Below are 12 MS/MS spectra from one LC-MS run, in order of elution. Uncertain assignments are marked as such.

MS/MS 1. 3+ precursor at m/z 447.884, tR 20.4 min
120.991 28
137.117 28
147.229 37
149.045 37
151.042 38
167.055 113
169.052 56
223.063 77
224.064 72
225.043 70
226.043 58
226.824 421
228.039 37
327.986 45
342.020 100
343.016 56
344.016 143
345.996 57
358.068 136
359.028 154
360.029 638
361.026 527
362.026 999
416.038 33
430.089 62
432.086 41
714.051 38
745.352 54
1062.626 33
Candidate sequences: not identified

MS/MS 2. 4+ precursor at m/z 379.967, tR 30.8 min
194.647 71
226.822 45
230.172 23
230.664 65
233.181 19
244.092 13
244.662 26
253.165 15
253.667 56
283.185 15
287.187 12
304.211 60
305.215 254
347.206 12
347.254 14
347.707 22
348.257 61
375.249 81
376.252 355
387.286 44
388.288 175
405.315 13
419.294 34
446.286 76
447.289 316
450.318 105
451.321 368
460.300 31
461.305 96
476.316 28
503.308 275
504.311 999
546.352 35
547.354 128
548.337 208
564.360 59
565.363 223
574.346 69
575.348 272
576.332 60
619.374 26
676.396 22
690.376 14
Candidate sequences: {"[TMTpro]-IFEEENK[TMTpro]": "favoured, 65%"}
Fragment ions: 283.185 [y2^2] | 305.215 [tag ion] | 347.707 [y3^2] | 451.321 [y1] | 547.354 [b2-H2O] | 548.337 [y2-NH3] | 565.363 [b2] | 676.396 [b3-H2O]

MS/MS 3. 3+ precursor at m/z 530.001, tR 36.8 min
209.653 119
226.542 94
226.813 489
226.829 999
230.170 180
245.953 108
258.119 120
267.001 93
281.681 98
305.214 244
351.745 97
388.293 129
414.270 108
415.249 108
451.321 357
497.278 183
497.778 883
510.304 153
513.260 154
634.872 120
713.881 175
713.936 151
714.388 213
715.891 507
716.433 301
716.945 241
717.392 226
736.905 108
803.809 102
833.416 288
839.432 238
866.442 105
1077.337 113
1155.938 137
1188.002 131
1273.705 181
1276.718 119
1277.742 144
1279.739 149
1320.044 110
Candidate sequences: unknown

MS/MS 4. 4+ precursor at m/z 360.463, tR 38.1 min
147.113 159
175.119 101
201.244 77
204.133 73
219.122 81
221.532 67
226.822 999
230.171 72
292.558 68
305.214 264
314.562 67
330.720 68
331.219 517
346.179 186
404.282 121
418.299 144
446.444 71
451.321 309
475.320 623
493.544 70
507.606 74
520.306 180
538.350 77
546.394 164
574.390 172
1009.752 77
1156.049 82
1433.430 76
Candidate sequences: not identified

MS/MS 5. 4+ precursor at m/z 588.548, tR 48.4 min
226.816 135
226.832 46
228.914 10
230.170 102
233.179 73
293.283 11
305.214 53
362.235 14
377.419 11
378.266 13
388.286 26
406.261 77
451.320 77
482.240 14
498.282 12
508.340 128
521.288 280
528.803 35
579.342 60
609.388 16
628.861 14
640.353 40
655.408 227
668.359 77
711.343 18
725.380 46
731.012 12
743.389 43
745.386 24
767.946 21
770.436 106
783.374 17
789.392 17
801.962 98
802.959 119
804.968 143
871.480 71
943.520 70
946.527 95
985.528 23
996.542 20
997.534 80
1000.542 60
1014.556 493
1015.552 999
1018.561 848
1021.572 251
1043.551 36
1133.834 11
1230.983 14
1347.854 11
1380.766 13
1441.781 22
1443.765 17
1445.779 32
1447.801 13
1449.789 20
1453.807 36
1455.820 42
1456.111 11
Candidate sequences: unassigned

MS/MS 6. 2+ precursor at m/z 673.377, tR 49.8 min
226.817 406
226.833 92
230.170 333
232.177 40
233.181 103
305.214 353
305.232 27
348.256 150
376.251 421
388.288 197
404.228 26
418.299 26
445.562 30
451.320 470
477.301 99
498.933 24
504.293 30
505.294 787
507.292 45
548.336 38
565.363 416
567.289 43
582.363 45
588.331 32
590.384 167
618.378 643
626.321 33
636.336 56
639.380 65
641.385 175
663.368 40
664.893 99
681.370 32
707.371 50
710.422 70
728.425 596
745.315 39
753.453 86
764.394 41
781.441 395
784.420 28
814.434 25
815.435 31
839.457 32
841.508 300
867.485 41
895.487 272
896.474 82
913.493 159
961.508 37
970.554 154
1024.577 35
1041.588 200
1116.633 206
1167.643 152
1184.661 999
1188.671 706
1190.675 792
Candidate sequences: {"[TMTpro]-AMEAGMK[TMTpro]": "probable, 90%"}
Fragment ions: 305.214 [tag ion] | 348.256 [a1] | 376.251 [b1] | 451.320 [y1] | 507.292 [b2] | 582.363 [y2] | 636.336 [b3] | 639.380 [y3] | 707.371 [b4] | 710.422 [y4] | 764.394 [b5] | 839.457 [y5]

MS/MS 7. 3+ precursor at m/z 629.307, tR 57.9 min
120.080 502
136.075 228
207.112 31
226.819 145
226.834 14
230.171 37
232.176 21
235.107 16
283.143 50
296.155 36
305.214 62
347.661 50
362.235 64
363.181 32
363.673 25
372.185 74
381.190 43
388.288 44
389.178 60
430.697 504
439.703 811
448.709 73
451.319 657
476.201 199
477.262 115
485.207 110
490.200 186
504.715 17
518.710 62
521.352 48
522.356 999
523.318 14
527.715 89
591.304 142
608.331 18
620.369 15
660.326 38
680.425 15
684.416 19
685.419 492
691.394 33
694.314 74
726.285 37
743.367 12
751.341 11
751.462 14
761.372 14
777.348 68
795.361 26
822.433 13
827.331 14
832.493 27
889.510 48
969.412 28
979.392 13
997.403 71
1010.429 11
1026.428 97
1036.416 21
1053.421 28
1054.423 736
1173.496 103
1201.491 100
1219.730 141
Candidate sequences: none found

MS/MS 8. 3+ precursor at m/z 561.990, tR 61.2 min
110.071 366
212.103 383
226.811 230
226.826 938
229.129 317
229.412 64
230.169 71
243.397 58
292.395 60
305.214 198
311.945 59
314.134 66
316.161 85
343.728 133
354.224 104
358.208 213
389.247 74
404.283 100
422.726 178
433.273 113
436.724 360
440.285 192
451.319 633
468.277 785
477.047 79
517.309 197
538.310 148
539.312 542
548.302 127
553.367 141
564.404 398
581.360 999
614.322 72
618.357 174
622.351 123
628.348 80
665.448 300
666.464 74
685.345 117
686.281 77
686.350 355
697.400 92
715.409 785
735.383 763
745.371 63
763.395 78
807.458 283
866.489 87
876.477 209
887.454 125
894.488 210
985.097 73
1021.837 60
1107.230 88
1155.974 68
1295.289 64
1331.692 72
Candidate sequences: {"[TMTpro]-VDTDHFTLK[TMTpro]": "probable, 90%"}
Fragment ions: 110.071 [imm. H] | 305.214 [tag ion] | 404.283 [b1] | 436.724 [b5^2] | 451.319 [y1] | 564.404 [y2] | 665.448 [y3] | 735.383 [b4]
Apparently also in the isolation window: [TMTpro]-YAM[Oxidation]IGDPTGALTR (3+, m/z 562.63): 389.247 [y3] | 517.309 [y5] | 539.312 [b2] | 618.357 [y6] | 686.350 [b3] | 715.409 [y7] | 887.454 [y9]

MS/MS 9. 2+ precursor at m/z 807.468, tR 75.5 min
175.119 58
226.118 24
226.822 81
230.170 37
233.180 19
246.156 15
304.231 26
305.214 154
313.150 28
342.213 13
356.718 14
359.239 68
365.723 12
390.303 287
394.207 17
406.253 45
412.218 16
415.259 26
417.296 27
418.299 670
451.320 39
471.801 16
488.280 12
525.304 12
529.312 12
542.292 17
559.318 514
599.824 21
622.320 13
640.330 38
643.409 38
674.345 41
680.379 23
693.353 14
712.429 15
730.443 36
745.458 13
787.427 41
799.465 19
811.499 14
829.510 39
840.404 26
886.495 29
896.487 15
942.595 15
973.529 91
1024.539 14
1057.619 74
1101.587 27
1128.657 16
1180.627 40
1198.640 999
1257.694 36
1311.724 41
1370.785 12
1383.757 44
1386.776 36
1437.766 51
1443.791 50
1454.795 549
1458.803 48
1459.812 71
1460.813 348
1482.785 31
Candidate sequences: no peptide assigned

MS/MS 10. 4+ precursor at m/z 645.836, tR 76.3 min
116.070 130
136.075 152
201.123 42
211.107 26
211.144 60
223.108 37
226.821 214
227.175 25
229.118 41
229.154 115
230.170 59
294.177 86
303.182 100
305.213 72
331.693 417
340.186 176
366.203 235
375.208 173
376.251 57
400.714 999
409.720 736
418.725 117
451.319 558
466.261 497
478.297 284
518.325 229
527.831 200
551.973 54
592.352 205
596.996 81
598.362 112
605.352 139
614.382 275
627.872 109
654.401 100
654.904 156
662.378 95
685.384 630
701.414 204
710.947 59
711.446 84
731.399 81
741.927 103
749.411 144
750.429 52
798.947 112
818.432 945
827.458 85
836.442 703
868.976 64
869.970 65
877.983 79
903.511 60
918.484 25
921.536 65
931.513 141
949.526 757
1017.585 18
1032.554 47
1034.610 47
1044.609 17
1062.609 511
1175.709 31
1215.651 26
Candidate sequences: unidentified
Several fragments fit a peptide of similar m/z: [TMTpro]-ATQGSSLLIP (2+, m/z 645.88): 116.070 [y1] | 229.154 [y2] | 662.378 [b4] | 749.411 [b5] | 836.442 [b6] | 949.526 [b7] | 1062.609 [b8]

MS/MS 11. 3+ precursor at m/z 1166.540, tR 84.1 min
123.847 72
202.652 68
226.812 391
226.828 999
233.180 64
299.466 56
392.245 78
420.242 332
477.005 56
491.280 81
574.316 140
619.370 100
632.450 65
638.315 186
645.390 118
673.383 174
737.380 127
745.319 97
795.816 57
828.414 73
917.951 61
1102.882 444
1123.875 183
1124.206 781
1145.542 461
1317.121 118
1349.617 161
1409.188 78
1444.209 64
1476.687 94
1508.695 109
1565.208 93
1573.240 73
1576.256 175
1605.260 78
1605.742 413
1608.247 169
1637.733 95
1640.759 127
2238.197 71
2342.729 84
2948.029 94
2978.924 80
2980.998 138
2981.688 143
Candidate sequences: no peptide assigned

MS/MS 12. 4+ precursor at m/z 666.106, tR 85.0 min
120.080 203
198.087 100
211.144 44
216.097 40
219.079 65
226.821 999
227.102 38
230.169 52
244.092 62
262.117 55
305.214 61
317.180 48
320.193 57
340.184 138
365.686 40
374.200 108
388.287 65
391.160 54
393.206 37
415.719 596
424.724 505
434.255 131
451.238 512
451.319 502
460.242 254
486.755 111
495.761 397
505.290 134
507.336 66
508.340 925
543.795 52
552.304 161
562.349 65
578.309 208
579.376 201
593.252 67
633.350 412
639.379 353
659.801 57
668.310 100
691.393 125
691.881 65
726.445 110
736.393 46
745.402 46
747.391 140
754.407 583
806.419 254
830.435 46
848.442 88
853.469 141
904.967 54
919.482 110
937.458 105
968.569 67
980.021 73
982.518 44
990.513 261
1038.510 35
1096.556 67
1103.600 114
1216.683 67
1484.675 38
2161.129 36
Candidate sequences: {"[TMTpro]-EAQNTAALLTTFNEVDMGK[TMTpro]": "secure, 99%"}
Fragment ions: 120.080 [imm. F] | 198.087 [internal NT-H2O] | 216.097 [internal NT] | 244.092 [internal NE] | 262.117 [internal FN] | 305.214 [tag ion] | 320.193 [y3^2] | 391.160 [internal FNE] | 434.255 [b1] | 451.319 [y1] | 505.290 [b2] | 508.340 [y2] | 633.350 [b3] | 639.379 [y3] | 736.393 [y4-H2O] | 747.391 [b4] | 754.407 [y4] | 830.435 [b5-H2O] | 848.442 [b5] | 853.469 [y5] | 919.482 [b6] | 982.518 [y6] | 990.513 [b7] | 1096.556 [y7] | 1103.600 [b8] | 1216.683 [b9]
Apparently also in the isolation window: [TMTpro]-SGEIDMTNNSMPIELFQK[TMTpro] (4+, m/z 666.35): 578.309 [b3] | 579.376 [y2] | 691.393 [b4] | 726.445 [y3] | 806.419 [b5] | 937.458 [b6] | 968.569 [y5] | 1038.510 [b7]

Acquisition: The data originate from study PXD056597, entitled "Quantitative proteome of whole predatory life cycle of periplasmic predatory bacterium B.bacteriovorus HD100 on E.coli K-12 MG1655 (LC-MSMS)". Sample: Bdellovibrio bacteriovorus HD100. Experimental condition: strain: HD100 and K-12 MG1655; material: cell pellet; genotype: wild type; medium: Ca/HEPES buffer. Digestion: trypsin. Analysis was carried out on Orbitrap Fusion Lumos.